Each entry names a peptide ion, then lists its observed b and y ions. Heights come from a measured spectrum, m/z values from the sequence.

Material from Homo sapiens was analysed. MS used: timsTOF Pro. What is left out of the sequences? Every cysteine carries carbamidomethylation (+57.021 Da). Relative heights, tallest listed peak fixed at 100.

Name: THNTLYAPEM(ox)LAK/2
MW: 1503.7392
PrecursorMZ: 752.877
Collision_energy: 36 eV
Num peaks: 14
239.114 82 b(2)+
353.157 31 b(3)+
454.204 38 b(4)+
478.269 57 y(4)+
567.289 60 b(5)+
704.365 45 y(6)+
730.352 100 b(6)+
775.402 60 y(7)+
801.389 19 b(7)+
938.465 10 y(8)+
1051.549 18 y(9)+
1152.597 22 y(10)+
1266.640 27 y(11)+
1358.641 41 b(12)+

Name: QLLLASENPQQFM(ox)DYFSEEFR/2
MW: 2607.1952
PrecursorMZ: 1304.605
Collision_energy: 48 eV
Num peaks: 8
355.234 48 b(3)+
468.318 100 b(4)+
539.355 60 b(5)+
580.273 64 y(4)+
667.305 77 y(5)+
814.373 75 y(6)+
869.473 62 b(8)+
977.436 92 y(7)+

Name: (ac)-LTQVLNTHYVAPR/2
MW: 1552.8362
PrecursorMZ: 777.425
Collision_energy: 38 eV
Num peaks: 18
272.172 28 y(2)+
343.209 79 y(3)+
385.208 78 b(3)+
442.277 71 y(4)+
484.277 51 b(4)+
597.361 32 b(5)+
605.341 78 y(5)+
742.399 43 y(6)+
812.451 22 b(7)+
843.447 54 y(7)+
949.510 87 b(8)+
957.490 100 y(8)+
1070.574 33 y(9)+
1112.573 29 b(9)+
1169.643 46 y(10)+
1211.642 30 b(10)+
1282.679 30 b(11)+
1398.749 38 y(12)+

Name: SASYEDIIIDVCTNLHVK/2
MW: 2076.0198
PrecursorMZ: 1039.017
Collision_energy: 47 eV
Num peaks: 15
246.108 100 b(3)+
383.240 26 y(3)+
496.324 43 y(4)+
538.214 48 b(5)+
610.367 22 y(5)+
653.241 68 b(6)+
711.415 46 y(6)+
766.325 70 b(7)+
871.445 38 y(7)+
879.409 23 b(8)+
992.494 66 b(9)+
1085.541 45 y(9)+
1198.625 45 y(10)+
1311.709 26 y(11)+
1668.863 21 y(14)+

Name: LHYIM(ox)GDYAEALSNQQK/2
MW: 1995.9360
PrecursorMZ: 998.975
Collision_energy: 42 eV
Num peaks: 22
251.150 61 b(2)+
275.171 32 y(2)+
403.230 26 y(3)+
414.214 100 b(3)+
517.273 30 y(4)+
527.298 30 b(4)+
604.305 22 y(5)+
674.333 40 b(5)+
717.389 26 y(6)+
788.426 31 y(7)+
846.381 33 b(7)+
917.469 12 y(8)+
988.506 24 y(9)+
1009.445 16 b(8)+
1080.482 32 b(9)+
1151.569 17 y(10)+
1209.525 10 b(10)+
1280.562 24 b(11)+
1323.618 9 y(12)+
1393.646 12 b(12)+
1470.653 10 y(13)+
1583.737 10 y(14)+

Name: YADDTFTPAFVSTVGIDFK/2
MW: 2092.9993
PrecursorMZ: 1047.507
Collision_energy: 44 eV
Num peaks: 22
294.181 99 y(2)+
350.135 71 b(3)+
409.208 31 y(3)+
465.162 70 b(4)+
522.292 69 y(4)+
566.209 75 b(5)+
579.314 81 y(5)+
678.382 64 y(6)+
713.278 100 b(6)+
814.325 63 b(7)+
866.462 52 y(8)+
965.530 60 y(9)+
982.415 40 b(9)+
1112.599 70 y(10)+
1129.484 30 b(10)+
1183.636 64 y(11)+
1280.688 75 y(12)+
1315.584 52 b(12)+
1381.736 40 y(13)+
1416.632 13 b(13)+
1528.805 27 y(14)+
1629.852 12 y(15)+

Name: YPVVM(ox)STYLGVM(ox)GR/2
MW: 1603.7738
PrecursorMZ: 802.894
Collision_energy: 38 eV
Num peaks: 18
261.123 55 b(2)+
360.192 100 b(3)+
379.176 47 y(3)+
459.260 78 b(4)+
478.244 30 y(4)+
535.266 34 y(5)+
606.296 56 b(5)+
648.350 17 y(6)+
794.375 64 b(7)+
811.413 72 y(7)+
912.461 7 y(8)+
957.439 32 b(8)+
999.493 11 y(9)+
1127.544 36 b(10)+
1146.528 19 y(10)+
1245.597 7 y(11)+
1344.665 24 y(12)+
1373.648 27 b(12)+